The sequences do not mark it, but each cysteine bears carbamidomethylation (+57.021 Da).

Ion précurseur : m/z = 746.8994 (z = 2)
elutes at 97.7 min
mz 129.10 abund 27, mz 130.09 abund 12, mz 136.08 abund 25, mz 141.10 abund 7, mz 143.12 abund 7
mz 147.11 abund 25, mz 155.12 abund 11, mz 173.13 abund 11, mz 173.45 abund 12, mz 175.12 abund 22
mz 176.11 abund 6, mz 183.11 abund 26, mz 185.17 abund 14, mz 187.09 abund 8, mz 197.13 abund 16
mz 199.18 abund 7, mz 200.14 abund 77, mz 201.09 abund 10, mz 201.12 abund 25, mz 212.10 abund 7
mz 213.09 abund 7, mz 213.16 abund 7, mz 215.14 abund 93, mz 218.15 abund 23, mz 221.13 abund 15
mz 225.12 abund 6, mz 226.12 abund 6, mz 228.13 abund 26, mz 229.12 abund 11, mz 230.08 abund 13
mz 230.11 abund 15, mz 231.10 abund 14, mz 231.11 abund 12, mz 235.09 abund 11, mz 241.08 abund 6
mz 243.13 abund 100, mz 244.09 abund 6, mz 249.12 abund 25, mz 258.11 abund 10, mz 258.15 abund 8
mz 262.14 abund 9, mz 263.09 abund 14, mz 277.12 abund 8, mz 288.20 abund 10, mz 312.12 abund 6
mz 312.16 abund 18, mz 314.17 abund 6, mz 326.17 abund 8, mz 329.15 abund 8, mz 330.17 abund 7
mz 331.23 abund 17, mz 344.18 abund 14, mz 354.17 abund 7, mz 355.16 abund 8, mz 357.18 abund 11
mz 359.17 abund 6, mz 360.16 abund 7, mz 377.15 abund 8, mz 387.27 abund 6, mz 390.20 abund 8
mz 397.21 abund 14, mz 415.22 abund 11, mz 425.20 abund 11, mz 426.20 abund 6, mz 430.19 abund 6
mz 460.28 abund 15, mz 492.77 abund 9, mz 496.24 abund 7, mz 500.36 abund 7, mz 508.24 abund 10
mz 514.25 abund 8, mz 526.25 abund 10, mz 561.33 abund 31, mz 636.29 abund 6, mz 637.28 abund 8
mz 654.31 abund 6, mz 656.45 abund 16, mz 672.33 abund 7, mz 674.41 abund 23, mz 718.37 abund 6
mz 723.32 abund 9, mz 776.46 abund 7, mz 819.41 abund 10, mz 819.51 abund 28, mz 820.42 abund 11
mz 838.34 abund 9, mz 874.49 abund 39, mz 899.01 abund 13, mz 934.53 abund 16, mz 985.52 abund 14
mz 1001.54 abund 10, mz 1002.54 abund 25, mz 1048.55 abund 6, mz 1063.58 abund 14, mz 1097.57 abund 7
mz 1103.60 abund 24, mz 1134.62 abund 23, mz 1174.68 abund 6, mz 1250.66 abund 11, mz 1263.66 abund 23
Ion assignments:
- y1, 147.11
- y2, 218.15
- y3, 331.23
- y4, 460.28
- y5, 561.33
- y6, 674.41
- y8, 874.49
- y9, 1002.54
- y10, 1103.60
- y11, 1250.66
- b2, 243.13
- b3, 390.20
- y1-H2O, 129.10
- y1-NH3, 130.09
- y2-H2O, 200.14
- y2-NH3, 201.12
- y9-NH3, 985.52
- y9-H2O++, 492.77
- b2-H2O, 225.12
- a2, 215.14
- int. EAL, 314.17
- int. LTE-H2O, 326.17
- int. QEA, 329.15
- int. LTE, 344.18
- int. EALT, 415.22
- int. TQEA, 430.19
Leading candidate: LEFTQEALTEIAK (confidence 99%)
Formula: C67H109N15O23
Theoretical neutral mass: 1491.7821 Da
Mass error: +1.5 ppm
Share of listed intensity explained: 45%
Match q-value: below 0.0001
Protein's organism: Fusobacterium nucleatum
Precursor neutral mass: 1491.784 Da
Residues the ladder does not order: L1-E2, E6-A7

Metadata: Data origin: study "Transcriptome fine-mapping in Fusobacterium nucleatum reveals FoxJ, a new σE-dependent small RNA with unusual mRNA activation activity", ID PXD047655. Source organism: Fusobacterium nucleatum subsp. nucleatum ATCC 23726. Enzyme used for proteolysis: trypsin. Precursors were fragmented using HCD; instrument: Orbitrap Fusion.